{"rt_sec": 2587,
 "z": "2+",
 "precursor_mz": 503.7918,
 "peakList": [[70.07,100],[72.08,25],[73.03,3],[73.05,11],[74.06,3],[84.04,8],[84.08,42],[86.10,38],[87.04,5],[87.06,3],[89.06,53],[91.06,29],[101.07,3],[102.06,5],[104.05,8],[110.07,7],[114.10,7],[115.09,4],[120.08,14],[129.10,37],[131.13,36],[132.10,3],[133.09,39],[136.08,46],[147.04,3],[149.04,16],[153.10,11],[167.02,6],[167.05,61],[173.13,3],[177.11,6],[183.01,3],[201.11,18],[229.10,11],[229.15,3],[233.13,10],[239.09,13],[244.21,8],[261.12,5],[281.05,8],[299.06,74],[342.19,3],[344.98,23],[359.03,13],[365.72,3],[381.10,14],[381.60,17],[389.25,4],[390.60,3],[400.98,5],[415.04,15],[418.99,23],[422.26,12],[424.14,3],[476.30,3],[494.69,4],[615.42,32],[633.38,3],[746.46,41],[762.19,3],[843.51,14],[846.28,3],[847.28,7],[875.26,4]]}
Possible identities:
* YPMLIRTI	0.98
Molecular formula: C47H79N11O11S
Precursor mass error: +0.9 ppm
Cleavages seen: 5 of 7
Neutral mass: 1005.569 Da
Ion assignments: immonium P 70.07; immonium T 74.06; immonium L/I 86.10; immonium M 104.05; y1 132.10; immonium Y 136.08; a2 233.13; b2 261.12; internal-PML 342.19; y3 389.25; y7++ 422.26; y5 615.42; y6 746.46; y7 843.51

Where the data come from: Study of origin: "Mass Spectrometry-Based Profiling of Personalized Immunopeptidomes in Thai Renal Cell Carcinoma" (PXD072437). This sample is of Homo sapiens origin. Proteolytic digestion was not part of the sample preparation. Instrument | Q Exactive HF.